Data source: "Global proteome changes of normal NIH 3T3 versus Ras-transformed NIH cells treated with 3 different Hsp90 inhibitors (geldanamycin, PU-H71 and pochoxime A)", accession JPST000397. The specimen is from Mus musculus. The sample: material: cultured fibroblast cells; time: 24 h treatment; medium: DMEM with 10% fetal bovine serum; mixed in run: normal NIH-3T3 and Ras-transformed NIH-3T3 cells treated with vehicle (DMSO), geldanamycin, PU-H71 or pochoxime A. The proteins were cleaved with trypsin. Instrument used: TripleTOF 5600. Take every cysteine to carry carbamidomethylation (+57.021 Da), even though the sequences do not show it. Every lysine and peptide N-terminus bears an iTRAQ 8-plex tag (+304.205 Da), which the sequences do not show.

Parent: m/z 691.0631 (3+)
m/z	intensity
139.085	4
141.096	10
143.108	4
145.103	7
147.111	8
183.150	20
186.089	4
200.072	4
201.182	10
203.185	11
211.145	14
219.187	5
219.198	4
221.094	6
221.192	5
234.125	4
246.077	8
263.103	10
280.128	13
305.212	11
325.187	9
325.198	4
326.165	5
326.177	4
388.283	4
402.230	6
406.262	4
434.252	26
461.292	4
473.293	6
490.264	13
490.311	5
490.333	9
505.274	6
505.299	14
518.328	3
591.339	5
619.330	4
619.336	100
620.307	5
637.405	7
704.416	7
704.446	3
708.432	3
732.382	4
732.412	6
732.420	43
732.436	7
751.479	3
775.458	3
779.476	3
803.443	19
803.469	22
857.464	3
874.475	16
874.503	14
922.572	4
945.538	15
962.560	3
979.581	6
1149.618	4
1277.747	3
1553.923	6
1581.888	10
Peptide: EANLAAAFGKPINF - 99%
Modifications: only the fixed ones
Formula: C82[13C]14H151N23[15N]2O25
Cleavages seen: 11 of 13
From protein: Dihydrolipoyl dehydrogenase, mitochondrial (Dld, O08749)
Residues: 496-509
Neutral mass: 2070.167 Da
Residues whose order the peaks leave open: P11-I12, N13-F14
Matched peaks: 280.128 = y2; 490.264 = y4; 922.572 = y5; 979.581 = y6; 434.252 = b1; 505.299 = b2; 619.336 = b3; 732.420 = b4; 803.469 = b5; 874.503 = b6; 945.538 = b7; 1149.618 = b9; 263.103 = y2-NH3; 962.560 = y6-NH3; 857.464 = b6-NH3; 406.262 = a1; 591.339 = a3; 775.458 = a5; 183.150 = internal-PI-CO; 186.089 = internal-AN; 211.145 = internal-PI; 325.187 = internal-PIN; 490.333 = internal-GK; 708.432 = internal-AFGK; 305.212 = whole tag